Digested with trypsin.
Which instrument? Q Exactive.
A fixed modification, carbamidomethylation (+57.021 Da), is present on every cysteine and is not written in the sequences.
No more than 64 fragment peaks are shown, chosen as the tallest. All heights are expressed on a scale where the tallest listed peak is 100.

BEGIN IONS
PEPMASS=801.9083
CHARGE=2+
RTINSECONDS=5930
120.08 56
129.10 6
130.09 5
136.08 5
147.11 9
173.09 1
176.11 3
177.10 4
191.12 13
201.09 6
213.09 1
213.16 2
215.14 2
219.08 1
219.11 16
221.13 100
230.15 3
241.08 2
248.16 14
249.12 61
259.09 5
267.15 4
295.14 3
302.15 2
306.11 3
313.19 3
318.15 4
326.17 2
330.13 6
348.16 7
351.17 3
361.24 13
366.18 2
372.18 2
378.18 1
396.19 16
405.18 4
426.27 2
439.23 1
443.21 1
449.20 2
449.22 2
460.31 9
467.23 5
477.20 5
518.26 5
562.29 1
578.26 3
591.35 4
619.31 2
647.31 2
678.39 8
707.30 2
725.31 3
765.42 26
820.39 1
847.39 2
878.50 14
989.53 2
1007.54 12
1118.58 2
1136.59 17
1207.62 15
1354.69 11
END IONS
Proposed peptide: TFFAEEISSMVLTK, confident, 99%
Mods: none; Formula: C73H115N15O23S; Mass error: +0.6 ppm; Matched intensity: 93%; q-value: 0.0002; Neutral mass: 1601.802 Da
Annotation:
120.08: imm. F
129.10: y1-18
130.09: y1-17
147.11: y1
173.09: internal-AE-28
191.12: internal-FA-28
201.09: internal-AE
213.16: internal-VL
215.14: internal-LT
219.08: internal-SM
219.11: internal-FA
221.13: a2
230.15: y2-18
241.08: internal-EE-18
248.16: y2
249.12: b2
259.09: internal-EE
267.15: internal-FF-28
295.14: internal-FF
306.11: internal-SSM
318.15: internal-SMV
330.13: internal-AEE
348.16: internal-FAE
361.24: y3
366.18: internal-FFA
372.18: internal-EEI
378.18: b3-18
396.19: b3
405.18: internal-SSMV
439.23: a4
443.21: internal-AEEI
449.22: b4-18
460.31: y4
467.23: b4
477.20: internal-FAEE
578.26: b5-18
591.35: y5
678.39: y6
707.30: b6-18
725.31: b6
765.42: y7
820.39: b7-18
878.50: y8
989.53: y9-18
1007.54: y9
1118.58: y10-18
1136.59: y10
1207.62: y11
1354.69: y12